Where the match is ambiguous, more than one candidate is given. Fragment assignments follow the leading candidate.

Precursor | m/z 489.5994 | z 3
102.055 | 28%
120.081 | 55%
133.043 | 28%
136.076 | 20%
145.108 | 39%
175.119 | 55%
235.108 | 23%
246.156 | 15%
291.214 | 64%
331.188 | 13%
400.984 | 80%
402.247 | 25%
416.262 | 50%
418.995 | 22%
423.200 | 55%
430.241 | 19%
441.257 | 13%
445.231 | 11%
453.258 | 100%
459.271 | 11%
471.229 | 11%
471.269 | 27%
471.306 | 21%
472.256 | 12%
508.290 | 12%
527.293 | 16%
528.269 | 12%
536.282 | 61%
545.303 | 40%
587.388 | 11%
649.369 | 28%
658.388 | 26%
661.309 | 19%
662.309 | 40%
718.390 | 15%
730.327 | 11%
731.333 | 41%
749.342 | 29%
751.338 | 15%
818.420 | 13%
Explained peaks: 175.119 y1+; 246.156 y2+; 416.262 y4+; 545.303 y5+; 658.388 y6+; 818.420 y7+; 423.200 b2+; 536.282 b3+; 649.369 b4+; 527.293 y5-H2O+; 508.290 a3+; 102.055 immonium E; 133.043 immonium C(cam); 136.076 immonium Y; 145.108 whole tag
Top candidate: (+144.10)-YDLLC(+57.02)LEGLAR
P(correct): 99%
Modifications: an iTRAQ 4-plex tag on the N-terminus and carbamidomethylation on C5 | Formula: C62[13C]3H107N16[15N]O19S | Calculated mass: 1465.7721 Da | Share of listed intensity explained: 41% | Bonds covered: 8 of 10 | Protein match: Phenylalanine--tRNA ligase beta subunit (Farsb, Q9WUA2) | Location: 72-82 | Neutral mass: 1465.776 Da

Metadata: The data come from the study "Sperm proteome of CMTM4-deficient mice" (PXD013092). The sample analysed here came from Mus musculus. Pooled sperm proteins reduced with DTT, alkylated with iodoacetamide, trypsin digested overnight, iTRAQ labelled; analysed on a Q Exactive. Sample conditions: material: sperm; itraq mix: Cmtm4 knockout and wild type. The protein sample was treated with trypsin for digestion. Instrument of acquisition: Q Exactive.